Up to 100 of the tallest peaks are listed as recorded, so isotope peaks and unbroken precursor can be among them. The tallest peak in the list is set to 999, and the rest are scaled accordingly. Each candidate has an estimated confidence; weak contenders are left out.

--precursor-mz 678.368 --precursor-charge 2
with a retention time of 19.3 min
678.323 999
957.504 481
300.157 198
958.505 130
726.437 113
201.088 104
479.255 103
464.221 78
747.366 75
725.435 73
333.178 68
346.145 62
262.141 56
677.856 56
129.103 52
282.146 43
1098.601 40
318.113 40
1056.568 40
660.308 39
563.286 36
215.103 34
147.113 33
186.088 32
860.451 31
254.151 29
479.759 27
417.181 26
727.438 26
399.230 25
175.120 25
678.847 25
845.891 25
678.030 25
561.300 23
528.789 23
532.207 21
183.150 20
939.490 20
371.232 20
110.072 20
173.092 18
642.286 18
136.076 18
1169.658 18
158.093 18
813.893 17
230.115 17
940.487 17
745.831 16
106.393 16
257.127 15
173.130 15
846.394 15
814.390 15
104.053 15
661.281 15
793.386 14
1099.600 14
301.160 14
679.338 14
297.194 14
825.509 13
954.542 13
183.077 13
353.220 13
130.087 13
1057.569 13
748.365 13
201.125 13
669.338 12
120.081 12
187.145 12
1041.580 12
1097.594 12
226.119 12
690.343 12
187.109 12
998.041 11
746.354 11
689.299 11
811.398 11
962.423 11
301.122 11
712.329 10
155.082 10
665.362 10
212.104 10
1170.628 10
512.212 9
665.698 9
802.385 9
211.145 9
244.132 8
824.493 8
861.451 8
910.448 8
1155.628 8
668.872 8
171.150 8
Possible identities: {"EAVVPLGEGNGSVK": "99%"}
Molecular formula: C58H98N16O21
Theoretical neutral mass: 1354.7092 Da
Share of listed intensity explained: 38%
Cleavages seen: 8 of 13
Taxon: Nitratidesulfovibrio vulgaris
Neutral mass: 1354.721 Da
Residues whose order the peaks leave open: E1-A2, G9-V13
Ions assigned: y(10) 957.504, b(3) 300.157, y(10) 13C 958.505, b(2) 201.088, y(10)^2 479.255, y(8) 747.366, y(1)-H2O 129.103, b(3)-H2O 282.146, y(11) 1056.568, y(1) 147.113, y(9) 860.451, y(10)^2 13C 479.759, y(6) 561.300, y(11)^2 528.789, PL-CO internal 183.150, y(10)-H2O 939.490, a(2) 173.092, y(10)-H2O 13C 940.487, b(3) 13C 301.160, b(2)-H2O 183.077, y(1)-NH3 130.087, y(11) 13C 1057.569, y(8) 13C 748.365, GSV-H2O internal 226.119, y(7) 690.343, SV internal 187.109, PL internal 211.145, GSV internal 244.132, y(9) 13C 861.451

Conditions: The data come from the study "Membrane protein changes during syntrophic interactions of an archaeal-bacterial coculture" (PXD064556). Organisms in this study: Nitratidesulfovibrio vulgaris str. Hildenborough and Methanococcus maripaludis S2. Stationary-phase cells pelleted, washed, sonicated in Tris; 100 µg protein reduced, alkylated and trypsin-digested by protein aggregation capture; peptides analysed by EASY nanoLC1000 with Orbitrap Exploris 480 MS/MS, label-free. Sample conditions: material: whole cells; medium: CCMA medium, anaerobic, 37 °C; time: stationary phase. Proteins were cut into peptides with trypsin. How were the spectra acquired? On Orbitrap Exploris 480, using HCD.